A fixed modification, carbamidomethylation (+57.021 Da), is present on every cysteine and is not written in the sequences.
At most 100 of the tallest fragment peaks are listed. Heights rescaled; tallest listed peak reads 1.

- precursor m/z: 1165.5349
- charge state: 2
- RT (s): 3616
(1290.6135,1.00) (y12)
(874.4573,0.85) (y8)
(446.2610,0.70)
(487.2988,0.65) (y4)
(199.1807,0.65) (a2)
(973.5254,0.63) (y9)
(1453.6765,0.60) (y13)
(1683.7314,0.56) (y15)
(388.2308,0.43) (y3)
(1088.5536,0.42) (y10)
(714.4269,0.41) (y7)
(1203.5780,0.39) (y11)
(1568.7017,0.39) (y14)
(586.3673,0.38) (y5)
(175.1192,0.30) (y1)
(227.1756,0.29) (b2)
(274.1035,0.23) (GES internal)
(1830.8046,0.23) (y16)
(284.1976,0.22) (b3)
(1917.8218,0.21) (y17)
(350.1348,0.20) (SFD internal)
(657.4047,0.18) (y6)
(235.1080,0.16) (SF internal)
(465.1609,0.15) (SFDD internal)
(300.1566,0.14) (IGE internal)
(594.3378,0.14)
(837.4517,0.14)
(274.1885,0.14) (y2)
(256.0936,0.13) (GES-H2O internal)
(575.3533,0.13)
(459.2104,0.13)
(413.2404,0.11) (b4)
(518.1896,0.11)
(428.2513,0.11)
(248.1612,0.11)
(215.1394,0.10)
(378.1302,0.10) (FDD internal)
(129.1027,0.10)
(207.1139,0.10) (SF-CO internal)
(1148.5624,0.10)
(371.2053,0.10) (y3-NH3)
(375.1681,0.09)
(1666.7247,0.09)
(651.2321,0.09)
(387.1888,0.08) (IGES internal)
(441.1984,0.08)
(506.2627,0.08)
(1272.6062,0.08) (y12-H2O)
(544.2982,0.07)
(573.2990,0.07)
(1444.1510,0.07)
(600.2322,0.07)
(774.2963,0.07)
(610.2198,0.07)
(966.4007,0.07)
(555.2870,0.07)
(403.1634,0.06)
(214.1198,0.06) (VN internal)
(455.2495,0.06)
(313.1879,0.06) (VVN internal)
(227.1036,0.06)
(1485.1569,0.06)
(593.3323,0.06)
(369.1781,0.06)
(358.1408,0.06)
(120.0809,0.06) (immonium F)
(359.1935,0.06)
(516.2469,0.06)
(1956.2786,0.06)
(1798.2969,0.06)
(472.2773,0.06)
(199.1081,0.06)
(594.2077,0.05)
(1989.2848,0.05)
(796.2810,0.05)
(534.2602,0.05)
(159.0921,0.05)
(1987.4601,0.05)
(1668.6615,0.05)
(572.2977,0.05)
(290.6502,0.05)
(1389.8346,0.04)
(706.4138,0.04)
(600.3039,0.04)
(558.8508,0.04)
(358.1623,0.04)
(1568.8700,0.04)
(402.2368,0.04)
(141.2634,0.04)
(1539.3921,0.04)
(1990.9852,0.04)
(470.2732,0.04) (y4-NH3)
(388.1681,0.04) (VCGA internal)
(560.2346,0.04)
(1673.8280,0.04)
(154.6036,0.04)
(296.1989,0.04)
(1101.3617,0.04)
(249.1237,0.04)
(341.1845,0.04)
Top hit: LIGESFDDYSDDVCGAVVNVR (high)
PTMs: only the fixed ones; Chemical formula: C99H152N26O37S; Explained intensity: 69%; Backbone bonds with an ion: 19 of 20; From protein: Eukaryotic translation initiation factor 4E (EIF4E, P06730); Protein's organism: Homo sapiens; Neutral mass: 2329.055 Da

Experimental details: Sample from Homo sapiens. Sample conditions: clinical group: histologically normal; time: adult; material: CD4+ T cells; extract: basic reversed-phase peptide fractionation; method: basic reversed-phase fractionation, LTQ Orbitrap Elite; fraction: 06. Fragmented by HCD.